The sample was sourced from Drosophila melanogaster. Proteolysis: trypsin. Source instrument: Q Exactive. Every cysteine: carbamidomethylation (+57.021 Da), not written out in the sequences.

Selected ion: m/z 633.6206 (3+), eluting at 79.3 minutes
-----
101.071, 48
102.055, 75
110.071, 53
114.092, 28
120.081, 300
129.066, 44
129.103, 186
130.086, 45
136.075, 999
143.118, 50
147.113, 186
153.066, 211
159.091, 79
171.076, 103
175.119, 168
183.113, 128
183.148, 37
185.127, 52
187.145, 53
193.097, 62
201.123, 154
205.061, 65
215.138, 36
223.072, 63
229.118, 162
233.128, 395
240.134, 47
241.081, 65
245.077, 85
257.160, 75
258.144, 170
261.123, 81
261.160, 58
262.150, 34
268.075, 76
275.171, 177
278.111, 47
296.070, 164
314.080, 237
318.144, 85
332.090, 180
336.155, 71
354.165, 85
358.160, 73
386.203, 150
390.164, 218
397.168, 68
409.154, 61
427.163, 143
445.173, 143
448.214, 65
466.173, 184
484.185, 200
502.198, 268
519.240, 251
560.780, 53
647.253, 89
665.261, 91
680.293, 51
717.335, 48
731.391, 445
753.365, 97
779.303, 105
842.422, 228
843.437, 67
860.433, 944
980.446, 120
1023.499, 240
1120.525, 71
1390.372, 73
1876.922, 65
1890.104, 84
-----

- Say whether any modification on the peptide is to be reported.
  Yes, acetylation on the N-terminus.

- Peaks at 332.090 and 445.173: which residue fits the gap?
  A difference of 113.083 is observed; it matches leucine or isoleucine (L/I), residue mass 113.084.

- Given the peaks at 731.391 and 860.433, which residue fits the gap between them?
  The separation is 129.042, consistent with glutamate (E) at residue mass 129.043.

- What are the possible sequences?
  [+42.0106]-ECLGYNPYEVLDEQK
Confidence in the match: high
Not ruled out: none in contention

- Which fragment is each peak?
  imm Q	101.071
imm E	102.055
y1-H2O	129.103
y1-NH3	130.086
imm Y	136.075
y1	147.113
int EV-CO	201.123
int EV	229.118
int PY-CO	233.128
int DE	245.077
y2-H2O	257.160
y2-NH3	258.144
int PY	261.123
y2	275.171
int YN	278.111
b2-H2O	314.080
b2	332.090
int LDE	358.160
y3-H2O	386.203
int PYE	390.164
b3-H2O	427.163
b3	445.173
b4-H2O	484.185
b4	502.198
y4	519.240
y9++	560.780
b5-H2O	647.253
b5	665.261
y6	731.391
b6	779.303
y7-H2O	842.422
y7	860.433
y8	1023.499

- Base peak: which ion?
  m/z 136.075 is identified as imm Y, representing the immonium ion of tyrosine.

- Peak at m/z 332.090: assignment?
  m/z 332.090: b2, the first 2 residues (EC), charge 1+.

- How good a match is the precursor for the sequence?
  The error is -0.2 ppm, given a calculated m/z of 633.6207.